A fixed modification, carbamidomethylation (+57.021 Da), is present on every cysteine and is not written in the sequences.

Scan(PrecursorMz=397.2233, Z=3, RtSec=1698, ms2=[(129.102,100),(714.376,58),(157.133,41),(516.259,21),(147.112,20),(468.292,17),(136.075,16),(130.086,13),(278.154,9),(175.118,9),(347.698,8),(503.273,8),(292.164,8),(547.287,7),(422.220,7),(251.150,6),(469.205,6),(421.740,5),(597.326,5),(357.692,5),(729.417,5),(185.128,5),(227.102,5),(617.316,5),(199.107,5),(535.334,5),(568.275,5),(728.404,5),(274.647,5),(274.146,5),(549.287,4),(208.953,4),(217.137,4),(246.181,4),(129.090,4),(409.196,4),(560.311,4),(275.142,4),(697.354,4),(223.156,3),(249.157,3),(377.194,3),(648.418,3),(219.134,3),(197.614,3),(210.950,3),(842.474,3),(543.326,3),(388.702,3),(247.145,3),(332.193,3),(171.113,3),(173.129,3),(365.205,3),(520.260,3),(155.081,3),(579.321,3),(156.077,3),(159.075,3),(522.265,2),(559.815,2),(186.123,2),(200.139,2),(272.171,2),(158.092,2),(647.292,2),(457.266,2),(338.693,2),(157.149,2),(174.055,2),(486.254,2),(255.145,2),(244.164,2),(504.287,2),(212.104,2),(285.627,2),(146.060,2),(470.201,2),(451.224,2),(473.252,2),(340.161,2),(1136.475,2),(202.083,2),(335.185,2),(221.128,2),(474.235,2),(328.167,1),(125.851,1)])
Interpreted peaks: y_1-18 129.10 | y_1-17 130.09 | imm(Y) 136.08 | y_1 147.11 | a_2 157.13 | b_2 185.13 | y_2 246.18 | b_6-18^2 335.19 | int(PNQ) 340.16 | y_6^2 357.69 | y_7^2 421.74 | int(PNQE) 469.21 | y_4-17 486.25 | y_4 503.27 | y_9^2 559.82 | int(PNQEV) 568.28 | y_5 617.32 | y_6-17 697.35 | y_6 714.38 | y_7 842.47
Matches:
* ALYKPNQEVK (0.99)
Modified residues: none; Chemical formula: C54H88N14O16; Calculated monoisotopic mass: 1188.6503 Da; Share of listed intensity explained: 54%

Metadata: Origin (species): Cricetulus griseus. Recorded for this sample: strain: CHO-K1 (monoclonal antibody producing); material: cells; medium: SFM-II; treatment: temperature shift to 31 °C. Protease for the digest: trypsin. These are HCD spectra acquired on Orbitrap Eclipse.